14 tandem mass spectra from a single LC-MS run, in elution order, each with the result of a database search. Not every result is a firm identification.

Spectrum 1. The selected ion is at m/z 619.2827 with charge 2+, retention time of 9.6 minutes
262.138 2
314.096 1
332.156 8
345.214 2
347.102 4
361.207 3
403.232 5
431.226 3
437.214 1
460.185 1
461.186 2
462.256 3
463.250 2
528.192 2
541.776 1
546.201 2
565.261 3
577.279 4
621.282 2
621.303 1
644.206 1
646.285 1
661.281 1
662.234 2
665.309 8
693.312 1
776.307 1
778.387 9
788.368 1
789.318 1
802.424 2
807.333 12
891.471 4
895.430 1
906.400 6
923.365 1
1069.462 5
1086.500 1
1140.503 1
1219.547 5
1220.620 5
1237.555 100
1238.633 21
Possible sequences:
1. PAYVDDDTVDK (90%)
Explained intensity: 63% | Observed mass: 1236.551 Da | Residues whose order the peaks leave open: D10-K11
Ions assigned: 262.138 y2, 361.207 y3, 462.256 y4, 577.279 y5, 807.333 y7, 906.400 y8, 1069.462 y9, 1140.503 y10, 332.156 b3, 431.226 b4, 661.281 b6, 776.307 b7, 789.318 y7-18, 403.232 a4, 1237.555 precursor

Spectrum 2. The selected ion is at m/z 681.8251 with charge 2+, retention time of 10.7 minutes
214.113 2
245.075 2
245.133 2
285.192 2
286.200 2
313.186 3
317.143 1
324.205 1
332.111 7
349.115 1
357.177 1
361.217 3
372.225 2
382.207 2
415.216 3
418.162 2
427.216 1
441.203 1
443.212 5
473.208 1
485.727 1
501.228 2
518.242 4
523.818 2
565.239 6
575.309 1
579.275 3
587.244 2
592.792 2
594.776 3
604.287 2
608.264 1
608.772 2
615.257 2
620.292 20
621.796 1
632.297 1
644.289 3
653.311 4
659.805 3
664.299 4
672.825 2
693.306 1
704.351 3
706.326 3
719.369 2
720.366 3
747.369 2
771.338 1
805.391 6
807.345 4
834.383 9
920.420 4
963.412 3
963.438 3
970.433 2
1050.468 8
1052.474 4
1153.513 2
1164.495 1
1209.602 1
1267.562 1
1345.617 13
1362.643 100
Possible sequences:
1. VVDEINQGMDSR (90%)
Explained intensity: 11% | Organism: Saccharomyces cerevisiae | Observed mass: 1361.636 Da | Residues whose order the peaks leave open: D3-E4, G8-R12
Ions assigned: 565.239 y5, 693.306 y6, 807.345 y7, 920.420 y8, 1164.495 y10, 632.297 y11(2+), 443.212 b4, 653.311 b6-17, 415.216 a4, 672.825 precursor-18(2+)

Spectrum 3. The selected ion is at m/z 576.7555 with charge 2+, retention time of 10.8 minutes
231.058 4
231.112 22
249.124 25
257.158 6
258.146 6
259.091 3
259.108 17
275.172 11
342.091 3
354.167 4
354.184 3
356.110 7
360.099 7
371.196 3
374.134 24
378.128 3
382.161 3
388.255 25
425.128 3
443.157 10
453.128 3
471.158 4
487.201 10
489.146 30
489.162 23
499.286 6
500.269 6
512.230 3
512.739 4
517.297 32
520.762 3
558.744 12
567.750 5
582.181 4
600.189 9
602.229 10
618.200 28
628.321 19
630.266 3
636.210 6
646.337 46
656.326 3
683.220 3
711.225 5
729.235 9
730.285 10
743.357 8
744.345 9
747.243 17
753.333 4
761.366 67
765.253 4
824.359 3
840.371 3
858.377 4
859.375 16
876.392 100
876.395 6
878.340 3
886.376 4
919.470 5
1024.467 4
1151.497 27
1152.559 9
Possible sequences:
1. EFDDEELQK (99%)
Explained intensity: 59% | Organism: Saccharomyces cerevisiae | Observed mass: 1151.496 Da | Residues whose order the peaks leave open: Q8-K9
Ions assigned: 275.172 y2, 388.255 y3, 517.297 y4, 646.337 y5, 761.366 y6, 876.395 y7, 512.230 y8(2+), 636.210 b5, 765.253 b6, 878.340 b7, 258.146 y2-17, 499.286 y4-18, 500.269 y4-17, 628.321 y5-18, 743.357 y6-18, 744.345 y6-17, 858.377 y7-18, 859.375 y7-17, 259.108 b2-18, 374.134 b3-18, 489.162 b4-18, 618.200 b5-18, 747.243 b6-18, 249.124 a2, 567.750 precursor-18(2+), 259.091 int(EE), 378.128 int(FDD), 487.201 int(DEEL), 489.146 int(DDEE)

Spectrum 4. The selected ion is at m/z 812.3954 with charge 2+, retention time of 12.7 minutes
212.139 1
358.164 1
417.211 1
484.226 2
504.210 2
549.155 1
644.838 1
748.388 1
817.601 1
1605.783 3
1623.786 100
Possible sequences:
1. KMDEISTALAENSSK (60%)
Observed mass: 1622.776 Da
Ions assigned: 748.388 y7, 504.210 b4, 417.211 y4-18, 1623.786 precursor

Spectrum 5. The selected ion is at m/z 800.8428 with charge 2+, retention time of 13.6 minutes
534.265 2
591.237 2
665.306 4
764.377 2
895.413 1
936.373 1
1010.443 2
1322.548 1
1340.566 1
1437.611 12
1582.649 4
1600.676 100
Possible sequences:
1. YPSNEDMVMC[+57.0215]QVK (99%)
Explained intensity: 97% | Organism: Saccharomyces cerevisiae | Observed mass: 1599.671 Da | Residues whose order the peaks leave open: S3-E5, C10-K13
Ions assigned: 534.265 y4, 665.306 y5, 764.377 y6, 895.413 y7, 1010.443 y8, 1340.566 y11, 1437.611 y12, 591.237 b5, 936.373 b8, 1322.548 y11-18, 1600.676 precursor

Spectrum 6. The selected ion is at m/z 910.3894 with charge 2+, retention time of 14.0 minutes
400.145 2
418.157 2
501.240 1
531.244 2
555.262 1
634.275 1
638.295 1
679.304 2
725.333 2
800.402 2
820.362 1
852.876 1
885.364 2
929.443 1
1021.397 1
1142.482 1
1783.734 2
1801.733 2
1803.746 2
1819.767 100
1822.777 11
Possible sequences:
1. DSNTLFQEC[+57.0215]SHYYR (90%)
Explained intensity: 81% | Organism: Saccharomyces cerevisiae | Observed mass: 1818.764 Da | Residues whose order the peaks leave open: S2-T4, Q7-E8, Y12-R14
Ions assigned: 501.240 y3, 638.295 y4, 725.333 y5, 885.364 y6, 1142.482 y8, 852.876 y13(2+), 418.157 b4, 531.244 b5, 400.145 b4-18, 1819.767 precursor

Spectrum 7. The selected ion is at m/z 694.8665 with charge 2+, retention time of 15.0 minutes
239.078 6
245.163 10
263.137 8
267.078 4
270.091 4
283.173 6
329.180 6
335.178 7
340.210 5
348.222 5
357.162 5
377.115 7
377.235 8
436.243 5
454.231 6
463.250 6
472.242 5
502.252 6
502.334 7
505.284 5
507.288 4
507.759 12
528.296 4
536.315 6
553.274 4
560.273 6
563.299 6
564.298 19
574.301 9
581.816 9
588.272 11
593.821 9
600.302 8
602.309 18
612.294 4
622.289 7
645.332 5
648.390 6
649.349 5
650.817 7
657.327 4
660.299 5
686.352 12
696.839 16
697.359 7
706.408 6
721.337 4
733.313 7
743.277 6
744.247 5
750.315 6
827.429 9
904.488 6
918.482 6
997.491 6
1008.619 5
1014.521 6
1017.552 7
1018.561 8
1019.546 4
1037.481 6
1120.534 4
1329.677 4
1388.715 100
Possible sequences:
1. VYIWNIHSTQK (90%)
Explained intensity: 29% | Organism: Saccharomyces cerevisiae | Observed mass: 1387.718 Da | Residues whose order the peaks leave open: I3-W4, N5-I6, S8-K11
Ions assigned: 463.250 y4, 600.302 y5, 827.429 y7, 645.332 y10(2+), 263.137 b2, 348.222 a3, 686.352 precursor-17(2+), 1388.715 precursor

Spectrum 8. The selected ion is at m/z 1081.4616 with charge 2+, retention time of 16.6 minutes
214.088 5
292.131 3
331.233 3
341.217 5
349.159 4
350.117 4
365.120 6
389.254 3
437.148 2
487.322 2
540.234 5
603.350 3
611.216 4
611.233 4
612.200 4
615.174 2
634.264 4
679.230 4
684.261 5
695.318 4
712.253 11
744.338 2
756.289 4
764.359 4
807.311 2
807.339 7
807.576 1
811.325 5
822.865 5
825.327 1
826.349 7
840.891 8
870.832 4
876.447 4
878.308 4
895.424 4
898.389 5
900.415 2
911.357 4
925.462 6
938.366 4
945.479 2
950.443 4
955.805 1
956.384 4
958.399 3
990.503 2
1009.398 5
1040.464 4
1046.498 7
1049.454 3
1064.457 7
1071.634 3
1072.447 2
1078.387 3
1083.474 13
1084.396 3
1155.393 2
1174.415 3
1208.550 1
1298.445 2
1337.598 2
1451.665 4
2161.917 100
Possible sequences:
1. DM[+15.9949]GYQTLMC[+57.0215]GDGTNDVGALK (90%)
Explained intensity: 44% | Organism: Saccharomyces cerevisiae | Observed mass: 2160.909 Da | Residues whose order the peaks leave open: D1-M2, G3-Q5, G10-D15, V16-G17, A18-K20
Ions assigned: 331.233 y3, 487.322 y5, 1046.498 y11, 1337.598 y13, 950.443 y18(2+), 611.216 b5, 712.253 b6, 956.384 b8, 807.339 b7-18, 938.366 b8-18, 684.261 a6, 1072.447 precursor-18(2+), 2161.917 precursor

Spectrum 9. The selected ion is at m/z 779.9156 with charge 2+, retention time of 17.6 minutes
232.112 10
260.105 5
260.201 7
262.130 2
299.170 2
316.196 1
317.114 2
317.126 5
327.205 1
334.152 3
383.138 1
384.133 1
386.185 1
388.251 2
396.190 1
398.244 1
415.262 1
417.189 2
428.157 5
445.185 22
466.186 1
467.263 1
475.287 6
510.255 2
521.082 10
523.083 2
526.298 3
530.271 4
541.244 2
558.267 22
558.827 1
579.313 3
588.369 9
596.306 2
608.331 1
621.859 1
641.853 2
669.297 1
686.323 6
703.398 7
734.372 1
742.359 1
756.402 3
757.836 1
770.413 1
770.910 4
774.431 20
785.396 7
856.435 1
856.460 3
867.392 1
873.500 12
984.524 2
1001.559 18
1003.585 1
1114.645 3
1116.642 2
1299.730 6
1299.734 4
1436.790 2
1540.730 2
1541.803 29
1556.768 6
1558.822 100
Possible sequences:
1. C[+57.0215]VGQIQVADLSQIK (99%)
Explained intensity: 75% | Organism: Saccharomyces cerevisiae | Observed mass: 1557.817 Da | Residues whose order the peaks leave open: C1-V2, I13-K14
Ions assigned: 260.201 y2, 388.251 y3, 475.287 y4, 588.369 y5, 703.398 y6, 774.431 y7, 873.500 y8, 1001.559 y9, 1114.645 y10, 621.859 y11(2+), 1299.730 y12, 260.105 b2, 317.126 b3, 445.185 b4, 558.267 b5, 686.323 b6, 785.396 b7, 856.435 b8, 984.524 y9-17, 641.853 y12-17(2+), 428.157 b4-17, 541.244 b5-17, 669.297 b6-17, 232.112 a2, 417.189 a4, 530.271 a5, 770.910 precursor-18(2+), 1558.822 precursor, 299.170 int(GQI)

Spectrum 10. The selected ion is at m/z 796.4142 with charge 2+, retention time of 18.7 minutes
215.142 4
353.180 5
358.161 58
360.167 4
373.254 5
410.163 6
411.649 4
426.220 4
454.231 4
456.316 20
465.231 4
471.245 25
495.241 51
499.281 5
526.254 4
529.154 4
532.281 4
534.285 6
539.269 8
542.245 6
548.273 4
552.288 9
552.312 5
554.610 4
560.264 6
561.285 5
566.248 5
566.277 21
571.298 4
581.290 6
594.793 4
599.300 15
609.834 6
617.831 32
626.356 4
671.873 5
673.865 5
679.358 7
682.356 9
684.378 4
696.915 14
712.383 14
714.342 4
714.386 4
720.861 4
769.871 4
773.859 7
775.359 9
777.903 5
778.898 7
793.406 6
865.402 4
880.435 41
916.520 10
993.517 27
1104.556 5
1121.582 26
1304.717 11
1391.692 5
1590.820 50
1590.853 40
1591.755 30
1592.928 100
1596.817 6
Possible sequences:
1. DLEIQLSNIASSSSK (99%)
Explained intensity: 44% | Organism: Saccharomyces cerevisiae | Observed mass: 1590.814 Da | Residues whose order the peaks leave open: D1-L2, S11-K15
Ions assigned: 495.241 y5, 566.277 y6, 679.358 y7, 793.406 y8, 880.435 y9, 993.517 y10, 1121.582 y11, 561.285 y11(2+), 617.831 y12(2+), 682.356 y13(2+), 358.161 b3, 471.245 b4, 599.300 b5, 712.383 b6, 548.273 y6-18, 1104.556 y11-17, 552.288 y11-18(2+), 581.290 b5-18

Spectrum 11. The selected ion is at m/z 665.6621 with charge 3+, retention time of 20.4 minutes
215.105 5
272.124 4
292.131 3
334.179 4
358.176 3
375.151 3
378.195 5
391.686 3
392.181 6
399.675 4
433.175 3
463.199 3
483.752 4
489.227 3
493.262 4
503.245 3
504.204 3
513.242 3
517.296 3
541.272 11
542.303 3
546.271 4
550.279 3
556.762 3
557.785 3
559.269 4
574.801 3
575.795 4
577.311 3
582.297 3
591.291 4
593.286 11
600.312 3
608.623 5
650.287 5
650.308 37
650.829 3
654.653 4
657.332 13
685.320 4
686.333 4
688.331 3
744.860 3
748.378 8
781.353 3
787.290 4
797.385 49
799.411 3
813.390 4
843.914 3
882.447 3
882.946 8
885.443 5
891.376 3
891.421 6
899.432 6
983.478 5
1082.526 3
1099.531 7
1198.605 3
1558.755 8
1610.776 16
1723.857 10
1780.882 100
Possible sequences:
1. DVGLDYHVISVFGSQSSGK (99%)
Explained intensity: 62% | Organism: Saccharomyces cerevisiae | Observed mass: 1993.964 Da | Residues whose order the peaks leave open: D1-V2, Y6-V8, S14-Q15, S16-K19
Ions assigned: 378.195 y4, 593.286 y6, 650.308 y7, 797.385 y8, 983.478 y10, 748.378 y14(2+), 1610.776 y15, 1723.857 y16, 1780.882 y17, 215.105 b2, 272.124 b3, 899.432 b8, 1099.531 b10, 550.279 b10(2+), 1198.605 b11, 489.227 y5-17, 541.272 b10-18(2+), 843.914 b16-18(2+), 392.181 int(LDY)

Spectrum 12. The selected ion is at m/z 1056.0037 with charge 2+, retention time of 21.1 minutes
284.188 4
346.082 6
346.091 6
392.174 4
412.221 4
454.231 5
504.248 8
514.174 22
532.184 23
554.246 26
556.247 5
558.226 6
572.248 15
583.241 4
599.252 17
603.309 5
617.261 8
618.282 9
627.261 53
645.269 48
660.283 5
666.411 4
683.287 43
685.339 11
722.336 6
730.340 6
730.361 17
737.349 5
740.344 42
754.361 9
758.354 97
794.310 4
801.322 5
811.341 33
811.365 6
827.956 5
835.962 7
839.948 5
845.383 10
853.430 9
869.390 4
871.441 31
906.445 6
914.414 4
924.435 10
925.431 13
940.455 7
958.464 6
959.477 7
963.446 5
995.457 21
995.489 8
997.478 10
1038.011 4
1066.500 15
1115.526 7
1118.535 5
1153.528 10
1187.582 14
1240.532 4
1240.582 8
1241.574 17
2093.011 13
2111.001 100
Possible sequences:
1. SVDDDLILSSAALQEYEDK (99%)
Explained intensity: 68% | Organism: Saccharomyces cerevisiae | Observed mass: 2109.993 Da | Residues whose order the peaks leave open: S1-D5, Y16-K19
Ions assigned: 554.246 y4, 683.287 y5, 811.341 y6, 924.435 y7, 995.457 y8, 1066.500 y9, 1153.528 y10, 1240.582 y11, 532.184 b5, 645.269 b6, 758.354 b7, 871.441 b8, 958.464 b9, 1187.582 b12, 794.310 y6-17, 514.174 b5-18, 627.261 b6-18, 740.344 b7-18, 853.430 b8-18, 940.455 b9-18, 730.361 a7, 2111.001 precursor

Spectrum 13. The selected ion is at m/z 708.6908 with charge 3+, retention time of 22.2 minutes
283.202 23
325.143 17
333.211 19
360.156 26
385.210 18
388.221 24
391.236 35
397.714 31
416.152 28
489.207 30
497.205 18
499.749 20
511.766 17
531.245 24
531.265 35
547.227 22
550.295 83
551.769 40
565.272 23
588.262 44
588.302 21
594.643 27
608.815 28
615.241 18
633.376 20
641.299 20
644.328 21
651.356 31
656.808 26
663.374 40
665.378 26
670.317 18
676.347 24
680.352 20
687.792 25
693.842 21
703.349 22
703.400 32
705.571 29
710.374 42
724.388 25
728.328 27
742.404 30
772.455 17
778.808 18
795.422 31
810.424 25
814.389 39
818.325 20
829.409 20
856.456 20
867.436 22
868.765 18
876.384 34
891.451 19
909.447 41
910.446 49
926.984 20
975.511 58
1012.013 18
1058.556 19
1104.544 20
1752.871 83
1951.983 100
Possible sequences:
1. TASLGNSKDDLLDMIQFGAK (90%)
Explained intensity: 23% | Organism: Saccharomyces cerevisiae | Observed mass: 2123.051 Da | Residues whose order the peaks leave open: S3-L11, Q16-K20
Ions assigned: 550.295 y5, 663.374 y6, 397.714 y7(2+), 909.447 y8, 511.766 y9(2+), 1951.983 y18, 1012.013 y19(2+), 551.769 b11(2+), 891.451 y8-18, 867.436 y16-18(2+), 360.156 int(LDM)

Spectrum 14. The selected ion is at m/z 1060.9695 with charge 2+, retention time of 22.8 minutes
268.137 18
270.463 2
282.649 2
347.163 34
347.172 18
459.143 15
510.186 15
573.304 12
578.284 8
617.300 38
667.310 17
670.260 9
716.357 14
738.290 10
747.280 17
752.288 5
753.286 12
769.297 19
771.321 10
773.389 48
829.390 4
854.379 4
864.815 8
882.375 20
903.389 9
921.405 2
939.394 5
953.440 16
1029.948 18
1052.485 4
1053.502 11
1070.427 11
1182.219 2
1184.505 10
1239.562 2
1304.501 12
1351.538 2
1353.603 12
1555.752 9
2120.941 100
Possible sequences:
1. DTYSSGSALGMMFGVGNVGDR (90%)
Explained intensity: 34% | Observed mass: 2119.924 Da | Residues whose order the peaks leave open: D1-A8, M12-F13, G16-V18, G19-R21
Ions assigned: 347.163 y3, 617.300 y6, 716.357 y7, 773.389 y8, 1239.562 y12, 769.297 b8, 882.375 b9, 939.394 b10, 1070.427 b11, 921.405 b10-18, 854.379 a9

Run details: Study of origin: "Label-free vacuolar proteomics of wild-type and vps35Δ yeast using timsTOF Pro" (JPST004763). The sample material stems from Saccharomyces cerevisiae. Digestion was done with trypsin. The instrument was timsTOF Pro.